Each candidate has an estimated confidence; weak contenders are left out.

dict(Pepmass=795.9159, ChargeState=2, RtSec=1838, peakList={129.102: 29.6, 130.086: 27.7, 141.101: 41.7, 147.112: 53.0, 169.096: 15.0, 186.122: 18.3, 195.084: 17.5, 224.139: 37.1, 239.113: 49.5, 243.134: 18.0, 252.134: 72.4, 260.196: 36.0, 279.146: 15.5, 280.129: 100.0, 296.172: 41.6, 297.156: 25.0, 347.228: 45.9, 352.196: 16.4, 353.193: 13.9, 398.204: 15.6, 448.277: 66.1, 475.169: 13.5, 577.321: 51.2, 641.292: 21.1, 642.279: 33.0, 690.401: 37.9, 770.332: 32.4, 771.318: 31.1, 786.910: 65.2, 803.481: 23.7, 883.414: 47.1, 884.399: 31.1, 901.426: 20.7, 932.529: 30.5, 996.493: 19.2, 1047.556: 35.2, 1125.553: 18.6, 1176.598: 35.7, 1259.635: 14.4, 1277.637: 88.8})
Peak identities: 147.112 -> y1 | 260.196 -> y2 | 347.228 -> y3 | 448.277 -> y4 | 577.321 -> y5 | 690.401 -> y6 | 803.481 -> y7 | 932.529 -> y8 | 1047.556 -> y9 | 1176.598 -> y10 | 1277.637 -> y11 | 901.426 -> b7 | 129.102 -> y1-H2O | 130.086 -> y1-NH3 | 1259.635 -> y11-H2O | 296.172 -> b2-H2O | 297.156 -> b2-NH3 | 398.204 -> b3-NH3 | 641.292 -> b5-H2O | 642.279 -> b5-NH3 | 770.332 -> b6-H2O | 771.318 -> b6-NH3 | 883.414 -> b7-H2O | 884.399 -> b7-NH3 | 996.493 -> b8-H2O | 786.910 -> precursor-H2O 2+ | 243.134 -> internal-EL | 475.169 -> internal-TEDE
Top candidate: QK[Carbamidomethyl]TEDELLETSLK
Estimated probability: 75%
Neutral mass: 1589.817 Da

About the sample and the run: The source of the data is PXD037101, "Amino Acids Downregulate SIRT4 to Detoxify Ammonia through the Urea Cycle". Sample source (organism): Mus musculus. Conditions of this sample: material: liver; extract: carbamyl-lysine peptide immunoenrichment. Protease for the digest: trypsin. Acquired on Orbitrap Fusion Lumos with HCD.